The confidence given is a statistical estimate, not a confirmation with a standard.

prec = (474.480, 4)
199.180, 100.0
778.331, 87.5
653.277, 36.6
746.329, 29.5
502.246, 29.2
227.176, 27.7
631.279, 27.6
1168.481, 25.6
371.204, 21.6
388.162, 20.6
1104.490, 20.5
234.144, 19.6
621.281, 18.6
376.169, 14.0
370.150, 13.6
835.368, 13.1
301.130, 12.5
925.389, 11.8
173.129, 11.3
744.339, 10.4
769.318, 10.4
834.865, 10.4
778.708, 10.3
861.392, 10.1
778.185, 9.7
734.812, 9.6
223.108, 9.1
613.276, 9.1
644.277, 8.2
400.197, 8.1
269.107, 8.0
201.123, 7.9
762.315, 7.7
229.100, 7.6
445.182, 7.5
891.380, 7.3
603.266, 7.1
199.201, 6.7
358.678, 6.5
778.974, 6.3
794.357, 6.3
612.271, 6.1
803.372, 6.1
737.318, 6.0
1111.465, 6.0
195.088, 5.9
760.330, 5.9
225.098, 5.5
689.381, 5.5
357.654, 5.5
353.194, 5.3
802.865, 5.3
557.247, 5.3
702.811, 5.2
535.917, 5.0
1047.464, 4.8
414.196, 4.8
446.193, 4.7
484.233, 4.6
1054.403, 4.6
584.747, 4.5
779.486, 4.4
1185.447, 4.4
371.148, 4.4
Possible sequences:
1. LLLSYHGWM[+15.9949]FEMHSK: 99%
PTMs: oxidation on M9
Molecular formula: C88H127N21O22S2
Theoretical neutral mass: 1893.8906 Da
Matched intensity: 79%
Bond coverage: 11 of 14
Species: Mus musculus
Stretches of unproven order: M9-F10, S14-K15
Peak assignments: 173.129 is int(LS-CO) | 195.088 is int(HG) | 199.180 is a2 | 201.123 is int(LS) | 225.098 is int(HS) | 227.176 is b2 | 234.144 is y2 | 269.107 is int(MH) | 301.130 is int(YH) | 353.194 is y3-H2O | 370.150 is int(SYH-H2O) | 371.204 is y3 | 388.162 is int(SYH) | 445.182 is int(SYHG) | 484.233 is y4-H2O | 502.246 is y4 | 584.747 is y9^2 | 613.276 is y5-H2O | 621.281 is y10-CH4SO^2 | 631.279 is y5 | 644.277 is y10-H2O^2 | 653.277 is y10^2 | 702.811 is y11-CH4SO^2 | 734.812 is y11^2 | 746.329 is y12-CH4SO^2 | 760.330 is y6-H2O | 769.318 is y12-H2O^2 | 778.331 is y12^2 | 802.865 is y13-CH4SO^2 | 803.372 is y13-CH4SO^2 M+1 | 834.865 is y13^2 | 835.368 is y13^2 M+1 | 861.392 is y7-CH4SO | 925.389 is y7 | 1047.464 is y8-CH4SO | 1104.490 is y9-CH4SO | 1111.465 is y8 | 1168.481 is y9

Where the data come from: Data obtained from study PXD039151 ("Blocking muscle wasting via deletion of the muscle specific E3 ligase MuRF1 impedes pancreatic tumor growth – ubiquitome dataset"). Sampled organism(s): Mus musculus. The sample: material: tibialis anterior muscle (pooled); extract: diGly (K-ε-GG) ubiquitin remnant peptide enrichment. The peptides come from proteins digested with trypsin. For these measurements the instrument was Orbitrap Fusion Lumos and fragmentation was done by HCD.